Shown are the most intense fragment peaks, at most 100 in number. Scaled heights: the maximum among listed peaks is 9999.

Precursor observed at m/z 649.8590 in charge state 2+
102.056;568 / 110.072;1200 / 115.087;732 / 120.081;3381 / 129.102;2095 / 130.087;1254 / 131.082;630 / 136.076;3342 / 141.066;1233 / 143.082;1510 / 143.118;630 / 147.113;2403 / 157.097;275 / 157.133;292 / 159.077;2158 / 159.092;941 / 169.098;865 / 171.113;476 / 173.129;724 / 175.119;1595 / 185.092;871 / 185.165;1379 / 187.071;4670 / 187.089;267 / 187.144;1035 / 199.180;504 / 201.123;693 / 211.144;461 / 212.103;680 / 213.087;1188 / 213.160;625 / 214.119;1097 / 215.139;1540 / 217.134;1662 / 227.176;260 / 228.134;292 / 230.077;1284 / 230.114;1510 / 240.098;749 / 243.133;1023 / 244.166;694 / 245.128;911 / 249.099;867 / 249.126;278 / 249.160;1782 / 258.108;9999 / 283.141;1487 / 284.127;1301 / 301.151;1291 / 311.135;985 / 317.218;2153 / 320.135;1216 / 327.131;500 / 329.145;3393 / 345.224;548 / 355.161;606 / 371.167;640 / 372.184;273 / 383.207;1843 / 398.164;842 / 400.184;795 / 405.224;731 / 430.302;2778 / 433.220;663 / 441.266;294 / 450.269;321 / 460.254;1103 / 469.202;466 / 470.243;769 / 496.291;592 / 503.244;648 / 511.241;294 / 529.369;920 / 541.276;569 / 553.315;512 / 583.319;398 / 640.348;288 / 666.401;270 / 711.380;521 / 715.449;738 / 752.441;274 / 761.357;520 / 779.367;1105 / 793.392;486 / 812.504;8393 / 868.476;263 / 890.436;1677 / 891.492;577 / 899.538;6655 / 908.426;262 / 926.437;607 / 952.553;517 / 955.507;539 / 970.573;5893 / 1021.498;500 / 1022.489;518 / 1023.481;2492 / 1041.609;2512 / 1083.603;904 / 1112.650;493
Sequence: ADAAASPWVIGIK (very strong)
Monoisotopic mass: 1297.7030 Da; Explained intensity: 59%; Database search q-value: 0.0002; Protein's organism: Sordaria macrospora; Precursor neutral mass: 1297.703 Da
Fragment annotation: 147.113 is y1+; 317.218 is y3+; 430.302 is y4+; 529.369 is y5+; 715.449 is y6+; 812.504 is y7+; 899.538 is y8+; 450.269 is y8++; 970.573 is y9+; 1041.609 is y10+; 1112.650 is y11+; 187.071 is b2+; 258.108 is b3+; 329.145 is b4+; 400.184 is b5+; 129.102 is y1-H2O+; 130.087 is y1-NH3+; 441.266 is y8-H2O++; 952.553 is y9-H2O+; 240.098 is b3-H2O+; 311.135 is b4-H2O+; 469.202 is b6-H2O+; 159.077 is a2+; 230.114 is a3+; 301.151 is a4+; 115.087 is internal-AA-CO; 143.082 is internal-AA; 143.118 is internal-IG-CO; 157.097 is internal-SP-CO; 171.113 is internal-IG; 185.092 is internal-SP; 185.165 is internal-VI-CO; 213.160 is internal-VI; 214.119 is internal-AAA; 383.207 is internal-PWV; 470.243 is internal-SPWV; 496.291 is internal-PWVI; 553.315 is internal-PWVIG; 666.401 is internal-PWVIGI; 159.092 is W immonium

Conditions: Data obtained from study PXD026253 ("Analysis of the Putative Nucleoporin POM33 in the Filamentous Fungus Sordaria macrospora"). Derived from Sordaria macrospora. The sample: material: mycelium; medium: biomalt maize medium (BMM), liquid; time: 3 days growth; extract: anti-TagRFP-T pulldown, in-gel tryptic digest. Peptides were generated by digestion with trypsin. The mass spectrometer used for acquisition was Q Exactive HF. The software merged each recognised isotope cluster into one peak at charge 1.